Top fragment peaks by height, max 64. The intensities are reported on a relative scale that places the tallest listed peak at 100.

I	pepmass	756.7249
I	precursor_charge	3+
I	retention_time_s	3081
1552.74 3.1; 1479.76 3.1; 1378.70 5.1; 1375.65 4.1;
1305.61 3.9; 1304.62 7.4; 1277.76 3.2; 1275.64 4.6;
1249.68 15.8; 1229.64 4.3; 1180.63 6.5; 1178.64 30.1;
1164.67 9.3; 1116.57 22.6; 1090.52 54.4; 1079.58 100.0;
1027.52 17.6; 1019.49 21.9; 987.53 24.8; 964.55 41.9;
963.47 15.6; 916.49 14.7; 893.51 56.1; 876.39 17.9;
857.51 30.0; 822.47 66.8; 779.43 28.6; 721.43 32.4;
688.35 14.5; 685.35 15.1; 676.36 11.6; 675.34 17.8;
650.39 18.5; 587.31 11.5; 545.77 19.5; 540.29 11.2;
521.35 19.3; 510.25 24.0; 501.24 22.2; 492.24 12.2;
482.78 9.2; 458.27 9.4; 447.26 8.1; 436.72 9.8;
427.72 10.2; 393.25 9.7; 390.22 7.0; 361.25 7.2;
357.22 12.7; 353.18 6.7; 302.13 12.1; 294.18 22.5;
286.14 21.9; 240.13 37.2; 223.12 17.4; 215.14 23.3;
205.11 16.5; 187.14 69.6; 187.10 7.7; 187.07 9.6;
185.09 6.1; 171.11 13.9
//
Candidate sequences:
  TLK[Carboxymethyl]GETTTEAVDAATAEKVFK: 0.45
Measured neutral mass: 2267.153 Da
Peaks accounted for: 294.18 y2; 393.25 y3; 521.35 y4; 650.39 y5; 721.43 y6; 822.47 y7; 893.51 y8; 447.26 y8(2+); 964.55 y9; 482.78 y9(2+); 1079.58 y10; 540.29 y10(2+); 1178.64 y11; 1249.68 y12; 1479.76 y14; 1027.52 y19(2+); 685.35 y19(3+); 215.14 b2; 587.31 b5; 688.35 b6; 1019.49 b9; 510.25 b9(2+); 1090.52 b10; 545.77 b10(2+); 1304.62 b12; 1375.65 b13; 436.72 b8-18(2+); 501.24 b9-18(2+); 187.14 a2; 171.11 int(AV); 187.07 int(GE); 286.14 int(AVD); 302.13 int(TEA)

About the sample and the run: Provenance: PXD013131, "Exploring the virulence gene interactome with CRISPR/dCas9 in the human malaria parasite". The sample derives from Plasmodium falciparum 3D7. Protease used: trypsin. The instrument in this experiment was Q Exactive HF-X; ions were fragmented by HCD.